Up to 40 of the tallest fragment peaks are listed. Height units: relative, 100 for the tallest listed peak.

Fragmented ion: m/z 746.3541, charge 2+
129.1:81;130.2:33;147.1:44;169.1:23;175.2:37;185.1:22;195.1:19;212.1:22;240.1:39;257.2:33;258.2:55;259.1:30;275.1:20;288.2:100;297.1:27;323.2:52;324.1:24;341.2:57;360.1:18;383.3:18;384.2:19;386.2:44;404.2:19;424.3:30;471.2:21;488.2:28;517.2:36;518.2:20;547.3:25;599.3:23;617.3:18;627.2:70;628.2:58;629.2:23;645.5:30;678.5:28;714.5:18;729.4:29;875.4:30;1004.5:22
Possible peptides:
* (-nh3)-QTQM(ox)ETEKLEQK [0.99]
Modified residues: ammonia loss on the N-terminus and oxidation on M4
Matched intensity: 49%
Bonds covered: 8 of 11
Source protein: Presequence protease, mitochondrial (Pitrm1, Q8K411)
Protein positions: 514-525
Observed mass: 1490.694 Da
Residues the ladder does not order: Q1-Q3, T6-E7
Fragment matches: y1-H2O 129.1; y1 147.1; a2 185.1; b2-H2O 195.1; y2-H2O 257.2; y2-NH3 258.2; y2 275.1; b3-H2O 323.2; b3 341.2; y3-H2O 386.2; y3 404.2; b4-NH3 471.2; b4 488.2; y4 517.2; b5-H2O 599.3; b5 617.3; y5 645.5; y7 875.4; y8 1004.5

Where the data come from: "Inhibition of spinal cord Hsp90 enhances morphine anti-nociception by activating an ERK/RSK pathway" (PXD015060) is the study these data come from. The sample originates from Mus musculus. Recorded for this sample: material: spinal cord lysate; extract: SDS-PAGE gel slice, in-gel trypsin digest. Acquisition was done on Orbitrap Fusion Lumos. Fragment m/z values are accurate only to about 0.5.